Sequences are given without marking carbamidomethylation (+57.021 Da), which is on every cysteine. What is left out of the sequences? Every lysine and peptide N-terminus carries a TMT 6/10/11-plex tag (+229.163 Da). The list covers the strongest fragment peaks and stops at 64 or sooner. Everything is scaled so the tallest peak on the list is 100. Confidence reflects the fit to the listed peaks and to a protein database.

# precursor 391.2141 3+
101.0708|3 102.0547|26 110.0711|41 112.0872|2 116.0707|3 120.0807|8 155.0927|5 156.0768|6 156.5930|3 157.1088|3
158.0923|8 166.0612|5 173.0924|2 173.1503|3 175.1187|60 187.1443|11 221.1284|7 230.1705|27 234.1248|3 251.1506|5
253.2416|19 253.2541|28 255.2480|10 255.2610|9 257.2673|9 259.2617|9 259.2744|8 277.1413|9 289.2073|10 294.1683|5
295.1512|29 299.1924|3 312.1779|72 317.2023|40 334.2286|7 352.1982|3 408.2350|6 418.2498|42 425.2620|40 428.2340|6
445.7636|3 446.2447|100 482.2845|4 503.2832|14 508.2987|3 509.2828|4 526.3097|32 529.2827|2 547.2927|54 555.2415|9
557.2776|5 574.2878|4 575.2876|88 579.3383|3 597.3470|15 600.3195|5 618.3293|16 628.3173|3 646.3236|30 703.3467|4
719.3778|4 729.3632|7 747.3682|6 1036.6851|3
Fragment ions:
imm E	102.0547
imm H	110.0711
imm R-NH3	112.0872
y2(2+)	156.5930
y1-H2O	157.1088
y1-NH3	158.0923
AT internal	173.0924
y1	175.1187
intact tag	230.1705
IH internal	251.1506
a1	289.2073
y2-H2O	294.1683
y2-NH3	295.1512
y2	312.1779
b1	317.2023
TIH internal	352.1982
y3-NH3	408.2350
a2	418.2498
y3	425.2620
b2-H2O	428.2340
b2	446.2447
y4-H2O	508.2987
y4-NH3	509.2828
y4	526.3097
a3	547.2927
b3-H2O	557.2776
b3	575.2876
y5-H2O	579.3383
y5	597.3470
a4	618.3293
b4-H2O	628.3173
b4	646.3236
a5	719.3778
b5-H2O	729.3632
b5	747.3682
Leading candidate: SEEATIHR
Est. probability: 0.99
Formula: C46[13C]4H83N14[15N]O17
Mass error: +0.7 ppm
Explained intensity: 79%
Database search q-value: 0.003
Protein match: Small ribosomal subunit protein uS10 (MGAL_10B003180, A0A8B6BRL7)
Residues: 28-35
Neutral mass: 1170.620 Da
Specificity: one end was not made by the enzyme
Residues whose order the peaks leave open: none

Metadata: The sample was prepared from Mytilus galloprovincialis. Experimental condition: material: oocytes; multiplexed conditions: seawater control, DMSO 1.5 M, ethylene glycol 1.5 M, each cryoprotectant with flash freezing or monitored slow freezing; fraction: 1. Enzyme used for proteolysis: trypsin. Measurements were performed with LTQ Orbitrap Elite as the instrument.